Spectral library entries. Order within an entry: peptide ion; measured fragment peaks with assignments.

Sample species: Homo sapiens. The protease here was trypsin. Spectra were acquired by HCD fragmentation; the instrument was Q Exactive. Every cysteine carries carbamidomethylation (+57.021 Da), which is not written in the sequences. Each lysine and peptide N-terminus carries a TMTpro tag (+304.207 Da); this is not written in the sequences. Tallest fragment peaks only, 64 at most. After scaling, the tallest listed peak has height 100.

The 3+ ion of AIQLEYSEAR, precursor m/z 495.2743
101.071 ... 23 immonium Q
102.055 ... 13 immonium E
110.072 ... 2
112.087 ... 3 immonium R-NH3
114.067 ... 4
115.087 ... 4
116.071 ... 4
119.049 ... 2
136.076 ... 30 immonium Y
158.093 ... 10 y1-NH3
175.119 ... 21 y1
186.124 ... 2
189.087 ... 3 internal-SE-CO
196.145 ... 2
197.129 ... 7
199.071 ... 3 internal-SE-H2O
215.139 ... 4 internal-LE-CO
217.082 ... 7 internal-SE
223.108 ... 3 y4-NH3^2
225.124 ... 2 internal-LE-H2O
229.130 ... 10 y2-NH3
230.170 ... 3
233.092 ... 3 internal-YS-H2O
242.150 ... 2 internal-IQ
243.134 ... 5 internal-LE
246.156 ... 31 y2
247.108 ... 5
251.103 ... 3 internal-YS
265.118 ... 4
275.103 ... 2
288.119 ... 3 internal-SEA
304.231 ... 2
305.214 ... 11 whole tag
340.162 ... 3
344.124 ... 2
348.257 ... 17 a1
358.172 ... 2 y3-NH3
362.135 ... 7 internal-EYS-H2O
375.199 ... 5 y3
375.248 ... 5
376.252 ... 100 b1
380.145 ... 2 internal-EYS
418.298 ... 2
427.194 ... 2
445.203 ... 3 y4-NH3
451.321 ... 3
461.341 ... 9 a2
462.231 ... 21 y4
488.330 ... 3
489.336 ... 63 b2
506.363 ... 12
589.400 ... 6 a3
607.284 ... 2 y5-H2O
608.267 ... 3 y5-NH3
616.393 ... 2
617.395 ... 40 b3
625.294 ... 36 y5
685.456 ... 2
730.479 ... 4 b4
736.327 ... 8 y6-H2O
754.337 ... 20 y6
859.520 ... 2 b5
867.421 ... 14 y7
978.453 ... 2 y8-NH3
Confidence: 99%

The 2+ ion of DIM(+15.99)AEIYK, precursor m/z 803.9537
136.076 ... 3 immonium Y
173.150 ... 5
179.169 ... 3
230.170 ... 40
232.177 ... 9
233.180 ... 11
276.216 ... 6
284.124 ... 3
305.214 ... 21 whole tag
322.242 ... 4
348.123 ... 3 internal-M(+15.99)AE
348.256 ... 11
376.288 ... 5
388.288 ... 7
392.246 ... 13 a1
397.208 ... 5
419.237 ... 5
420.241 ... 100 b1
450.318 ... 4
451.320 ... 53 y1
504.325 ... 4
505.330 ... 51 a2
533.325 ... 34 b2
613.380 ... 3
614.383 ... 53 y2
616.362 ... 21 b3-CH4SO
659.403 ... 5
680.362 ... 10 b3
687.400 ... 22 b4-CH4SO
727.467 ... 28 y3
751.399 ... 5 b4
771.448 ... 3
771.955 ... 41 precursor-CH4SO^2
788.447 ... 10
815.440 ... 4
816.442 ... 60 b5-CH4SO
838.499 ... 3 y4-H2O
852.442 ... 4 a5
852.516 ... 3
856.512 ... 13 y4
880.440 ... 23 b5
901.531 ... 6
925.532 ... 4
927.546 ... 16 y5
929.526 ... 37 b6-CH4SO
953.522 ... 3
965.529 ... 4 a6
993.524 ... 9 b6
1010.584 ... 14 y6-CH4SO
1064.588 ... 3
1092.591 ... 13 b7-CH4SO
1110.596 ... 3
1123.668 ... 10 y7-CH4SO
1156.588 ... 3 b7
1238.696 ... 6
1313.742 ... 4
1381.768 ... 6
1382.767 ... 20
1385.777 ... 17
1386.780 ... 19
1387.786 ... 27
1446.770 ... 4
1447.752 ... 3
1450.774 ... 4
Confidence: 99%

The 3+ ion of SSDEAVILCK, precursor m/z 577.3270
102.055 ... 6 immonium E
116.017 ... 1
157.133 ... 1
175.119 ... 2
185.165 ... 2 internal-VI-CO
194.648 ... 3
199.180 ... 7 internal-IL-CO
213.160 ... 1 internal-VI
227.175 ... 1 internal-IL
230.170 ... 10
232.177 ... 2
233.180 ... 3
245.077 ... 2 internal-DE
246.127 ... 1 internal-LC-CO
274.122 ... 1 internal-LC
297.174 ... 1
297.666 ... 1 y2-NH3^2
305.214 ... 9 whole tag
306.179 ... 7 y2^2
359.240 ... 2
362.178 ... 4
388.288 ... 4
392.246 ... 7 b1
397.696 ... 3
450.318 ... 2
451.320 ... 35 y1
461.268 ... 2 b2-H2O
479.279 ... 4 b2
593.301 ... 2
594.305 ... 28 b3
610.348 ... 3
611.350 ... 49 y2
613.349 ... 1
695.353 ... 8 a4
722.346 ... 4
723.348 ... 62 b4
724.434 ... 20 y3
766.390 ... 13 a5
776.375 ... 1 b5-H2O
793.382 ... 6
794.385 ... 100 b5
837.518 ... 5 y4
865.458 ... 8 a6
892.451 ... 3
893.453 ... 41 b6
992.508 ... 2
994.511 ... 1
995.517 ... 1
996.524 ... 1
997.531 ... 1
998.536 ... 2
1006.537 ... 4 b7
Confidence: 99%

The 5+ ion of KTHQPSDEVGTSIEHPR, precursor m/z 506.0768
101.071 ... 12 immonium Q
102.055 ... 13 immonium E
104.071 ... 4
110.072 ... 100 immonium H
112.087 ... 7 immonium R-NH3
120.081 ... 8
122.081 ... 6
136.076 ... 12
157.097 ... 4 internal-VG
161.792 ... 7
167.055 ... 11
167.081 ... 5 internal-PS-H2O
171.076 ... 4
173.128 ... 4
175.119 ... 21 y1
185.092 ... 4 internal-PS
195.088 ... 4
205.119 ... 5 y3^2
207.643 ... 5
230.170 ... 13
233.180 ... 4
255.145 ... 6 y2-NH3
272.171 ... 21 y2
299.061 ... 8
300.119 ... 4 internal-PSD
301.059 ... 9
305.214 ... 14 whole tag
322.240 ... 8
323.225 ... 24
331.554 ... 8
348.257 ... 5
359.233 ... 5
368.565 ... 6 b4^3
369.262 ... 6 b1^2
388.287 ... 7
401.166 ... 4 internal-DEVG
409.230 ... 11 y3
409.329 ... 4
418.995 ... 11
419.785 ... 13 b2^2
419.995 ... 14
429.161 ... 6 internal-PSDE
434.256 ... 7
451.320 ... 19
462.593 ... 6
468.269 ... 8 b7^3
474.317 ... 6
483.303 ... 5
488.315 ... 16 b3^2
500.329 ... 5
511.283 ... 10 b8^3
538.274 ... 16 y4
538.346 ... 6
552.345 ... 13 b4^2
583.364 ... 4
611.359 ... 10
647.158 ... 4
651.358 ... 7 y5
671.357 ... 4
696.449 ... 11
724.444 ... 6
738.387 ... 7 y6
766.418 ... 5 b8^2
896.459 ... 12 y8
Confidence: 99%

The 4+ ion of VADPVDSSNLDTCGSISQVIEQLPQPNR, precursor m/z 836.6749
101.071 ... 7 immonium Q
115.087 ... 3
169.133 ... 5 internal-PV-CO
175.071 ... 3 internal-SS
175.119 ... 11 y1
197.128 ... 3 internal-PV
200.139 ... 3 internal-NL-CO
202.082 ... 3 internal-SN
203.066 ... 4 internal-DS
212.103 ... 3 internal-PN
215.139 ... 3 internal-IE-CO
216.098 ... 9 internal-SQ
226.118 ... 8 internal-PQ
228.134 ... 4 internal-NL
240.098 ... 4 internal-EQ-H2O
243.134 ... 3 internal-IE
258.108 ... 7 internal-EQ
262.085 ... 3 internal-TC
272.135 ... 3 y2-NH3
287.081 ... 5 internal-CGS-H2O
305.091 ... 3 internal-CGS
306.166 ... 3 y5^2
312.155 ... 17 internal-DPV
315.166 ... 5 internal-SNL
326.183 ... 3
344.203 ... 20
369.188 ... 13 y3-NH3
371.192 ... 7 internal-IEQ
376.288 ... 5 a1
383.690 ... 3
386.214 ... 27 y3
393.738 ... 5
404.283 ... 16 b1
428.250 ... 3 internal-ISQV
447.719 ... 3
451.251 ... 4
475.320 ... 14 b2
503.155 ... 3
504.262 ... 3
514.273 ... 3 y4
589.344 ... 6
590.346 ... 100 b3
594.298 ... 6 y5-NH3
611.326 ... 71 y5
616.238 ... 3
651.847 ... 4
687.399 ... 13 b4
724.410 ... 13 y6
758.473 ... 4 a5
786.468 ... 22 b5
852.468 ... 12 y7
894.430 ... 6
901.494 ... 14 b6
981.511 ... 17 y8
988.526 ... 4 b7
1007.517 ... 3
1057.548 ... 3 b8-H2O
1094.595 ... 19 y9
1150.586 ... 3
1189.600 ... 4 b9
1193.664 ... 7 y10
1302.686 ... 3 b10
1321.720 ... 3 y11
1408.755 ... 7 y12
Confidence: 99%